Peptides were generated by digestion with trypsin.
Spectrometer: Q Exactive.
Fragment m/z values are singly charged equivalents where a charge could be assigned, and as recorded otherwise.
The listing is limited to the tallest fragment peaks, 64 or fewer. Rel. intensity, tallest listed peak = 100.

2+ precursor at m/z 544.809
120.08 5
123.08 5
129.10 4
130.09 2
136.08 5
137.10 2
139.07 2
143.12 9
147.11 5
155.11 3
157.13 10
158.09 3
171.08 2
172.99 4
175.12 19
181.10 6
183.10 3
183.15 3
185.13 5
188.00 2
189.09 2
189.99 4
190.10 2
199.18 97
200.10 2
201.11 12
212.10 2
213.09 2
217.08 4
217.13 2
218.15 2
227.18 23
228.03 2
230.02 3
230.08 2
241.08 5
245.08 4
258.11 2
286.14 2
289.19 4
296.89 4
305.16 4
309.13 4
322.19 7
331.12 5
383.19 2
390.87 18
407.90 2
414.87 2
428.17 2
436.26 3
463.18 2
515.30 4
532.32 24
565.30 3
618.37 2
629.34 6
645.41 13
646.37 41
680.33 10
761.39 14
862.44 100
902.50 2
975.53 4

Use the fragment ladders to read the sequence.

The precursor is at m/z 544.809, its charge is 2+, and its neutral mass is 1087.603 Da.

y series, read from the C-terminus, beginning at water plus a proton (19.018):
y1 175.12: +156.10 = R
y2 322.19: +147.07 = F
y4 532.32: +210.13 = possibly L/I + P (order not shown)
y5 646.37: +114.05 = N
y6 761.39: +115.02 = D
y7 862.44: +101.05 = T
y8 975.53: +113.09 = L/I
MH+ exceeds the last y ion by 113.08, corresponding to L/I

From these steps alone: LLTDN{210.13}FR. Mass does not tell L from I, so L stands for either.

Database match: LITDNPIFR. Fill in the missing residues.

Gap 210.13 -> PI (210.137)
The peptide's calculated mass is 1087.603 Da.

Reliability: firm, 99%
Fragment ions:
y7+: 862.44
a2+: 199.18
y5+: 646.37
y4+: 532.32
b2+: 227.18
y1+: 175.12
y6+: 761.39
y2+: 322.19
y5-NH3+: 629.34
immonium F: 120.08
int TDN: 331.12
y2-NH3+: 305.16
y8+: 975.53
y4-NH3+: 515.30
int TD: 217.08
y1-NH3+: 158.09
int NP: 212.10
int TD-CO: 189.09
int DN: 230.08